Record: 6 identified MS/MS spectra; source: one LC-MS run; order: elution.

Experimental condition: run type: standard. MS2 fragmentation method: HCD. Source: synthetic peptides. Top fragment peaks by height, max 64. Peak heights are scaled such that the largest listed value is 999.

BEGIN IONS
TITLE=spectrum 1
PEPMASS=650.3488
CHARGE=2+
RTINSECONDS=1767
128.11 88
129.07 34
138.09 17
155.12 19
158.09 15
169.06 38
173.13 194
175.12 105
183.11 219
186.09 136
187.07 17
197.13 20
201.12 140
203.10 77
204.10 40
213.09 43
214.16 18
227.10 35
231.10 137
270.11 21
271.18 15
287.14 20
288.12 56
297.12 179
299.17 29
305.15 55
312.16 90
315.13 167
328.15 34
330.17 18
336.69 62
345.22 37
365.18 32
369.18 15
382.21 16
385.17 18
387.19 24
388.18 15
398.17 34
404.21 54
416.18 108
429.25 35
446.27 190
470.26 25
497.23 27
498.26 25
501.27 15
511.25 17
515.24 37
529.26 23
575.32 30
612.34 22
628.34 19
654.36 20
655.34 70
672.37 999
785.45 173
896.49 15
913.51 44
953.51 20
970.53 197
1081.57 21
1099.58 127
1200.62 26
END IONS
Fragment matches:
y(1)-NH3	158.09
internal EG-H2O	169.06
a(2)	173.13
y(1)	175.12
b(2)-H2O	183.11
internal GQ	186.09
internal EG	187.07
b(2)	201.12
internal TE-CO	203.10
internal TE-H2O	213.09
internal PE	227.10
internal TE	231.10
internal TEG-H2O	270.11
y(2)-NH3	271.18
internal TEG	288.12
internal EGQ-H2O	297.12
internal GQI	299.17
b(3)-H2O	312.16
internal EGQ	315.13
internal PET	328.15
b(3)	330.17
y(6)^2+	336.69
y(3)	345.22
b(4)-H2O	369.18
internal PETG	385.17
b(4)	387.19
internal TEGQ	416.18
y(4)-NH3	429.25
y(4)	446.27
b(5)-H2O	497.23
b(5)	515.24
y(5)	575.32
b(6)	628.34
y(6)-H2O	654.36
y(6)-NH3	655.34
y(6)	672.37
y(7)	785.45
y(8)-NH3	896.49
y(8)	913.51
y(9)-NH3	953.51
y(9)	970.53
y(10)-H2O	1081.57
y(10)	1099.58
y(11)	1200.62
Candidate peptides:
* VTEGQIPETGLR, 0.99

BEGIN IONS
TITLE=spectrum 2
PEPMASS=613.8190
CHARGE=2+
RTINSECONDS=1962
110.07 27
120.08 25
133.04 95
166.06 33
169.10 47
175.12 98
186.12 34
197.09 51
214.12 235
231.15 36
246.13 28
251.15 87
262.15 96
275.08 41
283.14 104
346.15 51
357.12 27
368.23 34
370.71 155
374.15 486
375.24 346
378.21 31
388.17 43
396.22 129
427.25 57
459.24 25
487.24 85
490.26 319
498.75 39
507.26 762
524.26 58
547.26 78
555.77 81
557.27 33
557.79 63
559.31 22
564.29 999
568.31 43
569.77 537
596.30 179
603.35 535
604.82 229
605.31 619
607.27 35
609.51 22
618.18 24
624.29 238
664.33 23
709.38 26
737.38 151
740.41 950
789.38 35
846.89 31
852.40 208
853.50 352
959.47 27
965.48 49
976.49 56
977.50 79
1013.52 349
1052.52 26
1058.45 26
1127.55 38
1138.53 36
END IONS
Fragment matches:
imm H	110.07
imm C(cam)	133.04
y(1)	175.12
a(2)	186.12
b(2)-NH3	197.09
b(2)	214.12
internal LH	251.15
y(2)	262.15
internal NC[Carbamidomethyl]	275.08
a(3)	346.15
b(3)-NH3	357.12
y(6)^2+	370.71
b(3)	374.15
y(3)	375.24
internal NC[Carbamidomethyl]L	388.17
y(7)^2+	427.25
a(4)	459.24
b(4)	487.24
y(4)	490.26
y(8)-NH3^2+	498.75
y(8)^2+	507.26
internal C[Carbamidomethyl]LHL	524.26
y(9)-NH3^2+	555.77
y(9)^2+	564.29
a(5)	596.30
y(5)	603.35
precursor-H2O^2+	604.82
precursor-NH3^2+	605.31
b(5)	624.29
a(6)	709.38
b(6)	737.38
y(6)	740.41
b(7)	852.40
y(7)	853.50
b(8)	965.48
y(8)	1013.52
b(9)	1052.52
y(9)	1127.55
Candidate peptides:
* VNC[Carbamidomethyl]LHLDLSR, 0.99

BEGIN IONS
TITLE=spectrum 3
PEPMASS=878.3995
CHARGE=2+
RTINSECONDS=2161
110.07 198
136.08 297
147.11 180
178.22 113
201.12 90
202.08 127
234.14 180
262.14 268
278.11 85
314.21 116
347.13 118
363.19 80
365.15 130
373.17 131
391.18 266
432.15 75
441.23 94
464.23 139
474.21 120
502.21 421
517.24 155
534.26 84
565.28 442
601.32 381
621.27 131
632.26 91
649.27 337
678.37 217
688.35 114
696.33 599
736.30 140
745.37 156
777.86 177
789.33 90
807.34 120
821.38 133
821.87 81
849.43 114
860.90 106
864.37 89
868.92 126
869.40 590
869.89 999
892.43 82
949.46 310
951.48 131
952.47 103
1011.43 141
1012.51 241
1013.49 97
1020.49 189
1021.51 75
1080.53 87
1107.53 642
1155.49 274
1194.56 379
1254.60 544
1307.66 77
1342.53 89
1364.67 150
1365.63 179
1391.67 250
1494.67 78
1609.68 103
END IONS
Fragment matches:
imm H	110.07
imm Y	136.08
y(1)	147.11
b(2)	202.08
y(2)	262.14
b(3)-H2O	347.13
b(3)	365.15
y(3)-H2O	373.17
y(3)	391.18
a(4)	474.21
b(4)	502.21
y(5)	601.32
a(5)	621.27
b(5)-NH3	632.26
b(5)	649.27
y(6)	688.35
y(13)^2+	696.33
b(6)	736.30
y(7)	745.37
y(14)^2+	777.86
b(7)-H2O	789.33
b(7)	807.34
y(15)^2+	821.38
b(8)	864.37
precursor-H2O^2+	869.40
precursor-NH3^2+	869.89
y(8)	892.43
y(9)	949.46
b(9)	1011.43
y(10)	1020.49
y(11)	1107.53
b(11)	1155.49
y(12)	1254.60
b(13)	1365.63
y(13)	1391.67
b(14)	1494.67
b(15)	1609.68
Candidate peptides:
* NSYHFSAGFGSPIEDK, 0.99

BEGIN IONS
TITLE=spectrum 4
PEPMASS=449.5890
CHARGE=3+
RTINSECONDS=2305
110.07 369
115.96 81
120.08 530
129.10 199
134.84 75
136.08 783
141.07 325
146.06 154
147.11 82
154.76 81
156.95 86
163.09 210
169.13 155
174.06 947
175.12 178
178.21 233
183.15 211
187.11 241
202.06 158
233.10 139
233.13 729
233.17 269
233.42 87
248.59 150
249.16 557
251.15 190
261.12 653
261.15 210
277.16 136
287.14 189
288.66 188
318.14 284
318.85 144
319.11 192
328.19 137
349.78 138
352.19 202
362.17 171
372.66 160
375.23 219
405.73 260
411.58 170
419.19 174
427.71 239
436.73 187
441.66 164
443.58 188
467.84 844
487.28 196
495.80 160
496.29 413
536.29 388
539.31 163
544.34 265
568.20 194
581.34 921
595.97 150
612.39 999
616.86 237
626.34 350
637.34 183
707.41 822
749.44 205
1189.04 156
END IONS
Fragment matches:
imm H	110.07
y(1)	175.12
y(7)^2+	375.23
y(12)^3+	411.58
precursor-H2O^3+	443.58
y(9)-H2O^2+	487.28
y(9)^2+	496.29
y(11)^2+	581.34
y(6)	612.39
y(12)^2+	616.86
y(7)	749.44
Candidate peptides:
* GGAGLELHPLLGGR, 0.90

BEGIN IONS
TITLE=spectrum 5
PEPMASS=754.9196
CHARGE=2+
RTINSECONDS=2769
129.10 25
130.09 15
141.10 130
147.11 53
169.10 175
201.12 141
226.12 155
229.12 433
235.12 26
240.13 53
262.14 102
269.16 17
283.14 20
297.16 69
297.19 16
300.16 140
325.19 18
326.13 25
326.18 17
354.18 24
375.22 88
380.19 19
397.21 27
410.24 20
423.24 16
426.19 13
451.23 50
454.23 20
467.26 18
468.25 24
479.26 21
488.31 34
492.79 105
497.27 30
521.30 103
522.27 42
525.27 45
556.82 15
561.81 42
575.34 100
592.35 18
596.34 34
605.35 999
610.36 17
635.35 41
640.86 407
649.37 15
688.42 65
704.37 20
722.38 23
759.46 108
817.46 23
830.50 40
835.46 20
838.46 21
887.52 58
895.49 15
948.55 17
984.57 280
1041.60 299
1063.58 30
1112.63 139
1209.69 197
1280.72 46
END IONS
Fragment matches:
y(1)-H2O	129.10
y(1)-NH3	130.09
internal AP-CO	141.10
y(1)	147.11
internal AP	169.10
a(2)	201.12
internal PAG	226.12
b(2)	229.12
internal APA	240.13
y(2)	262.14
internal AGPG	283.14
internal APAG	297.16
b(3)	300.16
y(3)	375.22
internal PAGPG	380.19
b(4)	397.21
internal PGAAL	410.24
internal PAGPGA	451.23
b(5)	468.25
y(4)	488.31
y(10)^2+	492.79
a(6)	497.27
y(11)^2+	521.30
b(6)	525.27
y(12)^2+	556.82
y(5)	575.34
y(13)-H2O^2+	596.34
y(13)^2+	605.35
y(14)^2+	640.86
y(6)	688.42
y(7)	759.46
y(8)	830.50
y(9)	887.52
y(10)	984.57
y(11)	1041.60
y(12)	1112.63
y(13)	1209.69
y(14)	1280.72
Candidate peptides:
* VEAPAGPGAALSILDK, 0.99

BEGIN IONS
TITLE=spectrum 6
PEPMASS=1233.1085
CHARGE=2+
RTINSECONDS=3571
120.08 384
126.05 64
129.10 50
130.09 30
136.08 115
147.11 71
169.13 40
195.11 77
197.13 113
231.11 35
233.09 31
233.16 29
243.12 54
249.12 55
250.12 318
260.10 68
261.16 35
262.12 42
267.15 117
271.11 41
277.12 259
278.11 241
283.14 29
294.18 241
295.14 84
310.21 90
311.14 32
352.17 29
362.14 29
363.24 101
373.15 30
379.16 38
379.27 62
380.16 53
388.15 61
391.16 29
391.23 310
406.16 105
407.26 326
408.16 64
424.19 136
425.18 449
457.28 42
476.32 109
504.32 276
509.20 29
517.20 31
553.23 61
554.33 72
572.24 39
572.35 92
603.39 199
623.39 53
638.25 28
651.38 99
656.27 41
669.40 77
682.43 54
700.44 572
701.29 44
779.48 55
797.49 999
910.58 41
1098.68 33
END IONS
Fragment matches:
imm F	120.08
y(1)-H2O	129.10
y(1)-NH3	130.09
imm Y	136.08
y(1)	147.11
internal PV-CO	169.13
internal PP	195.11
internal PV	197.13
internal IF-CO	233.16
internal FE-CO	249.12
a(2)	250.12
b(2)-H2O	260.10
internal IF	261.16
internal FN	262.12
internal FF-CO	267.15
internal FE	277.12
b(2)	278.11
internal YF-CO	283.14
y(2)	294.18
internal FF	295.14
internal PVI	310.21
internal YF	311.14
internal EFE-H2O	388.15
internal PPPV	391.23
internal EFE	406.16
y(3)	407.26
b(3)-NH3	408.16
internal FFE	424.19
b(3)	425.18
internal PVIF	457.28
internal PPPVI	504.32
internal FEFE	553.23
internal PPVIF	554.33
b(4)	572.24
y(5)	603.39
internal PPPVIF	651.38
y(6)	700.44
b(5)	701.29
y(7)	797.49
y(8)	910.58
Candidate peptides:
* NYFFEFEEFNSTLPPPVIFK, 0.99